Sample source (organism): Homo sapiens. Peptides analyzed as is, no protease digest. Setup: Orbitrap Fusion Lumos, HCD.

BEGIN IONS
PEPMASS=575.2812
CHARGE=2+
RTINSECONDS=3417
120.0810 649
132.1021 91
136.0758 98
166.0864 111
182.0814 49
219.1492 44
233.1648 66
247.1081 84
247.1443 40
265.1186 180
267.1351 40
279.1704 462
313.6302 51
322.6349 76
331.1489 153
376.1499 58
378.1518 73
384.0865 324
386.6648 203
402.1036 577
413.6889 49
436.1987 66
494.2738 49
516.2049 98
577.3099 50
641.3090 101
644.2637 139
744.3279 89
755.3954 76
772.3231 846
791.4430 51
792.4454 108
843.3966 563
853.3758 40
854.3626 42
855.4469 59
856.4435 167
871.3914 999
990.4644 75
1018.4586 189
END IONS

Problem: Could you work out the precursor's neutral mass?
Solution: Applying (m/z − 1.00728) × 2 yields 1148.548 Da.

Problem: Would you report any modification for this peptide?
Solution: No, nothing to report.

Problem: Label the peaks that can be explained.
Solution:
b(7)+ 871.3914
b(6)+ 772.3231
immonium F 120.0810
a(7)+ 843.3966
y(2)+ 279.1704
b(6)++ 386.6648
b(8)+ 1018.4586
b(5)+ 644.2637
b(4)+ 516.2049
y(1)+ 132.1021
a(6)+ 744.3279
b(5)++ 322.6349
a(8)+ 990.4644
b(6)-NH3++ 378.1518
b(7)++ 436.1987
b(5)-H2O++ 313.6302
int VF-CO 219.1492
b(7)-NH3+ 854.3626
b(7)-H2O+ 853.3758
int VF 247.1443

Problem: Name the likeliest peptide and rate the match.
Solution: ERDDQQVFI - secure

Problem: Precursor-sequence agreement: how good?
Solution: Calculated m/z: 575.2804; error: +1.4 ppm.

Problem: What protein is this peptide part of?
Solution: BTB/POZ domain-containing protein KCTD3 (KCTD3, Q9Y597), residues 493 to 501; it is shared, with other genes numbering 1.